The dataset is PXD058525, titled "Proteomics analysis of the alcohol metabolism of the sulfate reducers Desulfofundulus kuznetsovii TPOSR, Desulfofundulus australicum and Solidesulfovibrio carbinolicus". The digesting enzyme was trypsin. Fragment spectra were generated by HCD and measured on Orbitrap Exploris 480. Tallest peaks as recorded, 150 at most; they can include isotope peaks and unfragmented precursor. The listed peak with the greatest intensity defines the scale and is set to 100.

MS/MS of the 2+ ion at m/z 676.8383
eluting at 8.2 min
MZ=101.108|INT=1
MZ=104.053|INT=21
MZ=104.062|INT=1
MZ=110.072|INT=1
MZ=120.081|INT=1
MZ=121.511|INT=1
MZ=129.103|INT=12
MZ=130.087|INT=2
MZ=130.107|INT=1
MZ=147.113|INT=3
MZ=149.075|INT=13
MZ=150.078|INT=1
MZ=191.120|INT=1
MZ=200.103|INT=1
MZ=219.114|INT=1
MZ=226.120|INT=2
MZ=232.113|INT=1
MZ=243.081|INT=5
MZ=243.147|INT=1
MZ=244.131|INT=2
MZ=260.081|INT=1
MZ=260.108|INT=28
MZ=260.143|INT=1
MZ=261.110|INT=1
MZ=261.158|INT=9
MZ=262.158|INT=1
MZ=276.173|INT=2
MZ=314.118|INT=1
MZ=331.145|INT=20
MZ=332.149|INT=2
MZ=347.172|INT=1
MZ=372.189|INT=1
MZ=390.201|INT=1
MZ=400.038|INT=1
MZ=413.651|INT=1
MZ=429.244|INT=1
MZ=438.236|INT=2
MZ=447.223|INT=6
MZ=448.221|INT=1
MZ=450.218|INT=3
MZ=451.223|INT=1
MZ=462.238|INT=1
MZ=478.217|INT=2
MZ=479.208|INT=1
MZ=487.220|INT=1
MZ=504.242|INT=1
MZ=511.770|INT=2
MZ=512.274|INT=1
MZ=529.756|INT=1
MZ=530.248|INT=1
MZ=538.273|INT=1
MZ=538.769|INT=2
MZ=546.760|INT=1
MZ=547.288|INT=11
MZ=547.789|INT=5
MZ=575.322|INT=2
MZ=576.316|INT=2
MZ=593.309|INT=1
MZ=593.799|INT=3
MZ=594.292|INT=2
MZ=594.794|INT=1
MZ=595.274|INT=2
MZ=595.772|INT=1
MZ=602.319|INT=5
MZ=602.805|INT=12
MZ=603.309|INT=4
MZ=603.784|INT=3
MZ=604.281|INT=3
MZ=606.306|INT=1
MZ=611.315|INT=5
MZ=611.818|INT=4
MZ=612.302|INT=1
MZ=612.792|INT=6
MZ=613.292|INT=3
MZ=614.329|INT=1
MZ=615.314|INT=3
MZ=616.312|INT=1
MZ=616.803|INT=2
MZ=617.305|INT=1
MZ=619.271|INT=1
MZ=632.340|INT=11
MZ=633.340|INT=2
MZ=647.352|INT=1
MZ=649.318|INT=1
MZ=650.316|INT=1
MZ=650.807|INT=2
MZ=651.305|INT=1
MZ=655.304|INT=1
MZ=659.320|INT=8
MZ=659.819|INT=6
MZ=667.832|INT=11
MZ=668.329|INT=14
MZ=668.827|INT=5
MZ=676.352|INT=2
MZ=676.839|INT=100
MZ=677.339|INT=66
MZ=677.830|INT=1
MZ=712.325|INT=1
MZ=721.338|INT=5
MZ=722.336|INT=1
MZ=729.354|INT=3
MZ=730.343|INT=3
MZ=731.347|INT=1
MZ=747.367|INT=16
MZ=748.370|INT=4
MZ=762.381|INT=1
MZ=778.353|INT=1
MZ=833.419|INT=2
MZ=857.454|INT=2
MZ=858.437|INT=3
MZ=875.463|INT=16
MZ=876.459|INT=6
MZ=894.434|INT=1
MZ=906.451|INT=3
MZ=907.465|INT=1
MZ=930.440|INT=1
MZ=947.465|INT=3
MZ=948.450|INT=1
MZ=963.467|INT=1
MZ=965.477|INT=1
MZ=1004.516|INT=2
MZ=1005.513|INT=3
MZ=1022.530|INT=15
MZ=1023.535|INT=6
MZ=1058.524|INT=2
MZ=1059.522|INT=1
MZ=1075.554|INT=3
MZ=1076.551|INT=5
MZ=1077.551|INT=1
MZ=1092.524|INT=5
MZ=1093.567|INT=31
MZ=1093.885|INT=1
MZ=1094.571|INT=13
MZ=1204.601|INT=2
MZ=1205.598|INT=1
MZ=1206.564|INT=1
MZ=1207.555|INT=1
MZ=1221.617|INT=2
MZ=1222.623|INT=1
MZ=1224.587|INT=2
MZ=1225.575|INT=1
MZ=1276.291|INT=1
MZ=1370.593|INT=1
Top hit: MQAFKDGKGENK (prob. 99%)
Modifications: none
Formula: C57H93N17O19S
Calculated mass: 1351.6554 Da
Explained intensity: 86%
Backbone bonds with an ion: 11 of 11
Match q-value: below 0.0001
Protein: Cytochrome C (C3Y92_17290, A0A4P6HNS2)
Location: 56-67
Precursor neutral mass: 1351.662 Da
Fragment assignments:
101.108: Imm-K
104.053: Imm-M
120.081: Imm-F
129.103: y(1)-18
130.087: y(1)-17
130.107: y(1)-18 iso1
147.113: y(1)
191.120: internal AF-28
200.103: internal QA
219.114: internal AF
232.113: a(2)
243.081: b(2)-17
243.147: y(2)-18
244.131: y(2)-17
260.108: b(2)
261.110: b(2) iso1
261.158: y(2)
262.158: y(2) iso1
276.173: internal FK
314.118: b(3)-17
331.145: b(3)
332.149: b(3) iso1
347.172: internal QAF
372.189: y(3)-18
390.201: y(3)
429.244: internal KDGK
438.236: y(8)^2
447.223: y(4)
448.221: internal FKDG
450.218: a(4)
451.223: a(4) iso1
462.238: internal AFKD
478.217: b(4)
511.770: y(9)^2
512.274: y(9)^2 iso1
538.769: y(10)-17^2
546.760: b(10)^2
547.288: y(10)^2
547.789: y(10)^2 iso1
575.322: y(5)
595.274: b(11)-17^2
595.772: b(11)-17^2 iso1
602.319: y(11)-18^2
602.805: y(11)-17^2
603.309: y(11)-17^2 iso1
603.784: b(11)^2
604.281: b(11)^2 iso1
606.306: b(5)
611.315: y(11)^2
611.818: y(11)^2 iso1
614.329: y(6)-18
615.314: y(6)-17
616.312: y(6)-17 iso1
632.340: y(6)
633.340: y(6) iso1
667.832: precursor-18^2
668.329: precursor-17^2
668.827: precursor-17^2 iso1
676.839: precursor^2
677.339: precursor^2 iso1
721.338: b(6)
722.336: b(6) iso1
729.354: y(7)-18
730.343: y(7)-17
731.347: y(7)-17 iso1
747.367: y(7)
748.370: y(7) iso1
778.353: b(7)
857.454: y(8)-18
858.437: y(8)-17
875.463: y(8)
876.459: y(8) iso1
906.451: b(8)
963.467: b(9)
1004.516: y(9)-18
1005.513: y(9)-17
1022.530: y(9)
1023.535: y(9) iso1
1075.554: y(10)-18
1076.551: y(10)-17
1077.551: y(10)-17 iso1
1092.524: b(10)
1093.567: y(10)
1094.571: y(10) iso1
1204.601: y(11)-17
1205.598: y(11)-17 iso1
1206.564: b(11)
1221.617: y(11)
1222.623: y(11) iso1